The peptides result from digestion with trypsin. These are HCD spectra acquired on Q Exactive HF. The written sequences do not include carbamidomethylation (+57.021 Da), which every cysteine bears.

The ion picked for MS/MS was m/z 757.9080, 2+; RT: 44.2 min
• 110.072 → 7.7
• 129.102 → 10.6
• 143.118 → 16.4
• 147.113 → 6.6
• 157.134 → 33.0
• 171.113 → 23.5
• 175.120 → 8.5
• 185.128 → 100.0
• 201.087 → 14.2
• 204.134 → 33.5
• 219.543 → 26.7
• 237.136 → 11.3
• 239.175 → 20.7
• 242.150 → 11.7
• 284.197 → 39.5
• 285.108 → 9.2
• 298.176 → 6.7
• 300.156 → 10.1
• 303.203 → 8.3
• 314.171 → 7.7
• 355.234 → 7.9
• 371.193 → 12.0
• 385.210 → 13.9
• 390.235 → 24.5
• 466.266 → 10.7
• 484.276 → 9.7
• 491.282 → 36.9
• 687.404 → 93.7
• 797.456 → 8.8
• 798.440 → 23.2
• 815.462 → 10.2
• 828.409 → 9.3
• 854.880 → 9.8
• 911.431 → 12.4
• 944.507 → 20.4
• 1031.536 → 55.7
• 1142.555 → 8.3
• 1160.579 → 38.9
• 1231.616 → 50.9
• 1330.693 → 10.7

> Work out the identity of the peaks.
147.113 y1+ +K, 204.134 y2+ +G, 303.203 y3+ +V, 390.235 y4+ +S, 491.282 y5+ +T, 687.404 y7+ +PV, 815.462 y8+ +Q, 944.507 y9+ +E, 1031.536 y10+ +S, 1160.579 y11+ +E, 1231.616 y12+ +A, 1330.693 y13+ +V, 185.128 b2+ +LA, 284.197 b3+ +V, 355.234 b4+ +A, 484.276 b5+ +E, 828.409 b8+ +SEQ, 129.102 y1-H2O+, 797.456 y8-H2O+, 798.440 y8-NH3+, 466.266 b5-H2O+, 157.134 a2+, 143.118 int. AV-CO, 171.113 int. AV, 201.087 int. AE, 242.150 int. AVA, 298.176 int. PVT, 300.156 int. VAE, 371.193 int. AVAE, 385.210 int. PVTS

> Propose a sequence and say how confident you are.
LAVAESEQPVTSVGK
Reliability: 0.99
Other contenders: nothing close

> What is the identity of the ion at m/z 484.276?
m/z 484.276 is due to b5+, that is, the first 5 residues (LAVAE), charge 1+.